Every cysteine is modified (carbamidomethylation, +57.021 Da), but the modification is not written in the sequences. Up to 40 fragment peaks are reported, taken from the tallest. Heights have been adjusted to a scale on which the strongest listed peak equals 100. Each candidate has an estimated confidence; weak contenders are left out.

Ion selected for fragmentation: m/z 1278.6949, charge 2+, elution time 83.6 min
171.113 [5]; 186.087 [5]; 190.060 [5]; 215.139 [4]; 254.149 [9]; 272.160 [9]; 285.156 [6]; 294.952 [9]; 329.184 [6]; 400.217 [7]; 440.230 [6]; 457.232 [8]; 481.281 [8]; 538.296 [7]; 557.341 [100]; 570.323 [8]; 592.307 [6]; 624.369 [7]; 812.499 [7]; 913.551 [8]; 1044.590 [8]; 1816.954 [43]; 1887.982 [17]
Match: GITINAVAPGFIETQMTAAIPLATR (good)
PTMs: none | Calculated monoisotopic mass: 2555.3781 Da | Mass error: -1.1 ppm | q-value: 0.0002 | Organism: Mycobacterium tuberculosis | Precursor neutral mass: 2555.375 Da
Explained peaks:
171.113  b2
186.087  internal NA
215.139  internal IT
254.149  b3-H2O
272.160  b3
285.156  internal NAV
329.184  internal TIN
400.217  internal TINA
481.281  b5-H2O
557.341  y5
570.323  b6
812.499  y8
913.551  y9
1044.590  y10
1816.954  y17
1887.982  y18

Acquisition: The material is from Mycobacterium tuberculosis TBR27. The sample: material: inner membrane domain fraction; medium: Middlebrook 7H9 with OADC. Protein cleavage by trypsin. These spectra were measured on Q Exactive.